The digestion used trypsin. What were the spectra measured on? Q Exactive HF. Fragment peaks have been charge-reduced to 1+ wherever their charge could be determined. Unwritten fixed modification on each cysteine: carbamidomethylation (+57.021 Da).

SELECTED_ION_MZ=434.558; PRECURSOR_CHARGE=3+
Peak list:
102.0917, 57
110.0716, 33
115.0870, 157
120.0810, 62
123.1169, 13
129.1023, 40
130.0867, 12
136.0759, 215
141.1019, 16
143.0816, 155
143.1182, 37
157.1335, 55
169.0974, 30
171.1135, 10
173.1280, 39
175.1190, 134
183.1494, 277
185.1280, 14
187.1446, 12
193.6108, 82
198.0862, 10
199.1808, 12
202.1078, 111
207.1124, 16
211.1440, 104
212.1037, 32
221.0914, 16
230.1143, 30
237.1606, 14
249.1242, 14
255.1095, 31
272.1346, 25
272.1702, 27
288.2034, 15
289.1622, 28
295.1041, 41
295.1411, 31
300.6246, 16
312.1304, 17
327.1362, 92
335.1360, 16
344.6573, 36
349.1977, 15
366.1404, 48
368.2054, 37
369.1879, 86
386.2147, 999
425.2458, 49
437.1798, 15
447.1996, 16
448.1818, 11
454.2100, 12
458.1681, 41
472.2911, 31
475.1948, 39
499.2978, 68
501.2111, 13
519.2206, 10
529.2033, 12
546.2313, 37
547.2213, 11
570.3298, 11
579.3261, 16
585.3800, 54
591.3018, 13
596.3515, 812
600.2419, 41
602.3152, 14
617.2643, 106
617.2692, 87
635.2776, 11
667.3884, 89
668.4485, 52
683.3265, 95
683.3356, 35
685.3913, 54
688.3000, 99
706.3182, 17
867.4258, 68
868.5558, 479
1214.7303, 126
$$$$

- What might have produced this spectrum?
  AAYGNGTAPIPNR
ID confidence: very strong

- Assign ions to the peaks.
  115.0870 a2, 136.0759 imm Y, 141.1019 int(AP-CO), 143.0816 b2, 169.0974 int(AP), 175.1190 y1, 183.1494 int(PI-CO), 193.6108 y3^2+, 211.1440 int(PI), 212.1037 int(PN), 221.0914 int(YG), 230.1143 int(GTA), 272.1346 y2-NH3, 289.1622 y2, 335.1360 int(YGN), 368.2054 y3-H2O, 369.1879 y3-NH3, 386.2147 y3, 499.2978 y4, 579.3261 y5-NH3, 596.3515 y5, 617.2692 b7-H2O, 635.2776 b7, 667.3884 y6, 688.3000 b8-H2O, 706.3182 b8

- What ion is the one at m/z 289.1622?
  Identity of m/z 289.1622: y2 - the last 2 residues (NR), charge 1+.

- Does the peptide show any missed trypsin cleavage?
  None.

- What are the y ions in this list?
  y1, y2, y3, y4, y5 and y6.